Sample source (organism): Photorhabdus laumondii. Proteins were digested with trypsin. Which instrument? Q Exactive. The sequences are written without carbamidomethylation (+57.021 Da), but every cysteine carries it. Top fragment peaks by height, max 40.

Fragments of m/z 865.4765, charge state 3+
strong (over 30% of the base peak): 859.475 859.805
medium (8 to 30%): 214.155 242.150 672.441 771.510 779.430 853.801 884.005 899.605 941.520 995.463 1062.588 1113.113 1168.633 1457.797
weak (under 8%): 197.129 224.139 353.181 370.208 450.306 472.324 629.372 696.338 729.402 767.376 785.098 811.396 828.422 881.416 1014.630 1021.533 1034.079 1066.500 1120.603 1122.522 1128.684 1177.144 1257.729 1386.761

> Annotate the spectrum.
472.32: y4
672.44: y6 +TV
771.51: y7 +V
899.61: y8 +K
450.31: y8^2+
1014.63: y9 +D
1128.68: y10 +N
1257.73: y11 +E
1386.76: y12 +E
1457.80: y13 +A
729.40: y13^2+
884.01: y16^2+ +PLV
941.52: y17^2+ +D
1034.08: y19^2+ +GK
1062.59: y20^2+ +G
1113.11: y21^2+ +T
1177.14: y22^2+ +Q
785.10: y22^3+
242.15: b2 +QL
370.21: b3 +Q
828.42: b8
1168.63: y22-NH3^2+
224.14: b2-H2O
353.18: b3-NH3
811.40: b8-NH3
1021.53: b10-NH3
1120.60: b11-NH3
214.16: a2
859.48: parent-H2O^3+
859.81: parent-NH3^3+

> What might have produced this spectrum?
* QLQTGGKDPLVAEENDKVTVIALR: 99%